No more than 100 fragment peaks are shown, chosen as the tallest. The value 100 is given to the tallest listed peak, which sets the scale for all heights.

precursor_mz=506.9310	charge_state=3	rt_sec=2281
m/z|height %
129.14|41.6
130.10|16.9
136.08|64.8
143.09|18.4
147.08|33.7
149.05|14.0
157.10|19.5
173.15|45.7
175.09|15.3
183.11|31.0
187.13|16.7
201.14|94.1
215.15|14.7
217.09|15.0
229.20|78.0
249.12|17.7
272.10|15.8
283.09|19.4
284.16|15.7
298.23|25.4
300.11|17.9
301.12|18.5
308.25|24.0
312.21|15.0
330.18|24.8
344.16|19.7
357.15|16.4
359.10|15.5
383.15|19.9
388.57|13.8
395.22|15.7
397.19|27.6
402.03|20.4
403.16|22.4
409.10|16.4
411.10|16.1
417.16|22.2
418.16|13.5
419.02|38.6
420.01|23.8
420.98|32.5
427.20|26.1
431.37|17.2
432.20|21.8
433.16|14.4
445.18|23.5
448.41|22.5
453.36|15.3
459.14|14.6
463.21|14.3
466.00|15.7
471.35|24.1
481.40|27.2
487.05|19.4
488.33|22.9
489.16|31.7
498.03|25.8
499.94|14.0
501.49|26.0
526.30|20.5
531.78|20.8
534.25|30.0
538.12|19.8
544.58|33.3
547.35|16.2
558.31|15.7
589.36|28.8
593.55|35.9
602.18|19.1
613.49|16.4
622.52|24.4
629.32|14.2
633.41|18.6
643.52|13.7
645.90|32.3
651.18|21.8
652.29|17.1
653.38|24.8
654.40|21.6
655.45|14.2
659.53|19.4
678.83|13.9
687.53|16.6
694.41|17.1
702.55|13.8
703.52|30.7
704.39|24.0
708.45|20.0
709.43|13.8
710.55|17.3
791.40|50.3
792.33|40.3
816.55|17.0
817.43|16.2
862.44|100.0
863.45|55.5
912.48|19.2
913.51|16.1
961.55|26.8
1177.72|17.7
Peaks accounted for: 862.44: y8 | 201.14: a2 | 229.20: b2 | 136.08: Y immonium | 863.45: y8 iso1 | 791.40: y7 | 129.14: y1-H2O | 147.08: y1 | 645.90: y12(2+) | 703.52: y13(2+) | 534.25: y4 | 589.36: y11(2+) | 397.19: y3 | 481.40: y9(2+) | 961.55: y9 | 704.39: y6 | 432.20: y8(2+) | 531.78: y10(2+) | 633.41: y5 | 558.31: b5 | 217.09: y2-NH3 | 629.32: a6 | 643.52: b12(2+)
Sequences that fit:
  IDLDTVASAVHYSK | very high, 99%
Modified residues: none; Elemental formula: C67H107N17O23; Theoretical neutral mass: 1517.7726 Da; Mass error: -0.9 ppm; Explained intensity: 36%; Bond coverage: 13 of 13; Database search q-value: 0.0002; Protein: Transcriptional regulator, AraC family (Ccel_1051, B8I9F1); Location: 22-35; Organism: Ruminiclostridium cellulolyticum; Order not shown by the fragments: none

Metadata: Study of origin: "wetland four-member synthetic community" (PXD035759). Experimental condition: organism: Ruminiclostridium cellulolyticum + Desulfovibrio vulgaris + Methanospirillum hungatei + Methanosaeta concilii; strain: H10 + Hildenborough + JF-1 + GP6; material: cells (quad-culture cell pellet); medium: modified VM medium with 10 g/L cellulose. The digestion used trypsin. Setup: LTQ Orbitrap Elite, HCD. Fragment m/z values are accurate only to about 0.5.